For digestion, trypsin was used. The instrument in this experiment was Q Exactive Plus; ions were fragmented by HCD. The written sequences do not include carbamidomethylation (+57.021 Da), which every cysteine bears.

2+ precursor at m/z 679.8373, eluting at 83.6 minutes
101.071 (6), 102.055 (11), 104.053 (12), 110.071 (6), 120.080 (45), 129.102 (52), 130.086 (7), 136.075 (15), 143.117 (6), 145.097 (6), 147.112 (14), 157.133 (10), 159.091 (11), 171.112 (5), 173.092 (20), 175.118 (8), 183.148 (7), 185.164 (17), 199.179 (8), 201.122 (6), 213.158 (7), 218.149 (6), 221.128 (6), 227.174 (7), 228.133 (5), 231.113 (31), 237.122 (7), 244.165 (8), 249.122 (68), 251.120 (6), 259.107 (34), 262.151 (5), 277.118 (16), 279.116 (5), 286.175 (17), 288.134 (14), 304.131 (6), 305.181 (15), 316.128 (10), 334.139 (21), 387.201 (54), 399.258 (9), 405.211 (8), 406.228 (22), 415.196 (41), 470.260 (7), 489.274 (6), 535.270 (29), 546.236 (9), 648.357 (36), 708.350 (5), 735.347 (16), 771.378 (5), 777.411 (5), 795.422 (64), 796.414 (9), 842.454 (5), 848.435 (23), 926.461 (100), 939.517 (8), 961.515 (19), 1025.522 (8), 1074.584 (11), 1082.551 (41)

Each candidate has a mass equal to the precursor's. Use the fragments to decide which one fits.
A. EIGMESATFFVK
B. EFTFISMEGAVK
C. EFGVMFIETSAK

Chosen: C (EFGVMFIETSAK).

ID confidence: firm, 99%
Fragment matches: 102.055 [a1]; 104.053 [immonium M]; 120.080 [immonium F]; 129.102 [y1-H2O]; 130.086 [y1-NH3]; 147.112 [y1]; 201.122 [y2-NH3]; 218.149 [y2]; 249.122 [a2]; 251.120 [int(MF-CO)]; 259.107 [b2-H2O]; 277.118 [b2]; 279.116 [int(MF)]; 305.181 [y3]; 316.128 [b3-H2O]; 334.139 [b3]; 406.228 [y4]; 415.196 [b4-H2O]; 535.270 [y5]; 546.236 [b5-H2O]; 648.357 [y6]; 777.411 [y7-H2O]; 795.422 [y7]; 926.461 [y8]; 1025.522 [y9]; 1082.551 [y10]